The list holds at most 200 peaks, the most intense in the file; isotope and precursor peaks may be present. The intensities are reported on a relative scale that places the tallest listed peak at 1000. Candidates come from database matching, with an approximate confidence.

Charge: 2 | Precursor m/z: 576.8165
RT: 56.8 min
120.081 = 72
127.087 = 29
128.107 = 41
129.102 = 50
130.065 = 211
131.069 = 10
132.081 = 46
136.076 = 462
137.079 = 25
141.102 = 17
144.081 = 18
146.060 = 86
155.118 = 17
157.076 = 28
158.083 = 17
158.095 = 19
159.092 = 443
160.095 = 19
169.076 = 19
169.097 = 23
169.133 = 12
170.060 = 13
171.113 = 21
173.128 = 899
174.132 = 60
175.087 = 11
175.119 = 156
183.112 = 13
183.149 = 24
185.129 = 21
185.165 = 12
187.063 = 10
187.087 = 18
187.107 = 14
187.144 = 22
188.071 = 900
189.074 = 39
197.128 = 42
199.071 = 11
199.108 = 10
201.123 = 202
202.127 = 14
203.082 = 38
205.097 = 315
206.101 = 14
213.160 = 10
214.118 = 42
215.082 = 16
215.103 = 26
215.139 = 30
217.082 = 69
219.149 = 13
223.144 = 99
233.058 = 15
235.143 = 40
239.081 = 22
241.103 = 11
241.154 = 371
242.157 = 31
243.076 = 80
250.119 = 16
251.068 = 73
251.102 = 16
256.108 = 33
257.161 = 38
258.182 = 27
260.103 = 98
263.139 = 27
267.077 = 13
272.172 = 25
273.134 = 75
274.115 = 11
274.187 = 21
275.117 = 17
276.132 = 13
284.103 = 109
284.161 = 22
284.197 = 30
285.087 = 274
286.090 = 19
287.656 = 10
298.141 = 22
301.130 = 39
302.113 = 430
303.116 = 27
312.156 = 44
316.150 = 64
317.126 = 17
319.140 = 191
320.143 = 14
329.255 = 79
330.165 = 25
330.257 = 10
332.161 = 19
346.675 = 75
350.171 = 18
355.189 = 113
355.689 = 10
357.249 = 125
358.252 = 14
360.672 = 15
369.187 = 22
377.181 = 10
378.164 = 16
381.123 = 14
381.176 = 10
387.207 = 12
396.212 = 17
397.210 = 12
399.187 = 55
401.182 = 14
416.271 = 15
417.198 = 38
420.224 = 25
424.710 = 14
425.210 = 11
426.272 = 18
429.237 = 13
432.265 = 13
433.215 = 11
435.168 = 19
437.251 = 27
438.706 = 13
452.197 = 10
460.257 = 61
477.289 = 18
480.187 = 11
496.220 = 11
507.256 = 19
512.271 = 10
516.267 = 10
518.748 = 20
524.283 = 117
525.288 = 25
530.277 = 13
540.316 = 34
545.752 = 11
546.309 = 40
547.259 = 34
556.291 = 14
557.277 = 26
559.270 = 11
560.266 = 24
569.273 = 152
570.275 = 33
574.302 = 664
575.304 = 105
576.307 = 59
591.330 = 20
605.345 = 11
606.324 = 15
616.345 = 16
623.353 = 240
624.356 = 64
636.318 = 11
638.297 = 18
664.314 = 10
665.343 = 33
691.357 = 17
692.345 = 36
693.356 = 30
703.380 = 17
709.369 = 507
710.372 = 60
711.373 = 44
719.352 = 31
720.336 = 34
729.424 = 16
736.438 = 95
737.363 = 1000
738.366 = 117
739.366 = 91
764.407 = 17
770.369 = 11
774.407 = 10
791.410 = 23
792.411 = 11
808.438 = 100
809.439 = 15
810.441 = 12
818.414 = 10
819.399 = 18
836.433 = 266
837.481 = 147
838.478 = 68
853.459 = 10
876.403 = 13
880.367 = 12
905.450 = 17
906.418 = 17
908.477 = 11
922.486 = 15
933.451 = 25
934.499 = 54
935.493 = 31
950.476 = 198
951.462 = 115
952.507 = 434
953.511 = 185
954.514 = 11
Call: TVDTIVSYVR
Estimated confidence: almost certain
Chemical formula: C51H85N13O17
Precursor error: -0.2 ppm
Bonds covered: 8 of 9
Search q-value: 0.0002
Species: Salpingoeca rosetta
Observed mass: 1151.618 Da
Annotation: {"136.076": "imm Y", "137.079": "imm Y 13C", "158.095": "y1-NH3", "173.128": "a2", "174.132": "a2 13C", "175.119": "y1", "183.112": "b2-H2O", "201.123": "b2", "202.127": "b2 13C", "257.161": "y2-NH3", "274.187": "y2", "298.141": "b3-H2O", "312.156": "int(DTI-H2O)", "316.150": "b3", "330.165": "int(DTI)", "332.161": "int(VSY-H2O)", "350.171": "int(VSY)", "399.187": "b4-H2O", "417.198": "b4", "420.224": "y3-NH3", "429.237": "int(VDTI)", "437.251": "y3", "507.256": "y4-NH3", "512.271": "b5-H2O", "524.283": "y4", "525.288": "y4 13C", "530.277": "b5", "605.345": "y5-H2O", "606.324": "y5-NH3", "623.353": "y5", "624.356": "y5 13C", "736.438": "y6", "837.481": "y7", "838.478": "y7 13C", "934.499": "y8-H2O", "952.507": "y8", "953.511": "y8 13C", "954.514": "y8 13C2"}

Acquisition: Proteolysis: trypsin.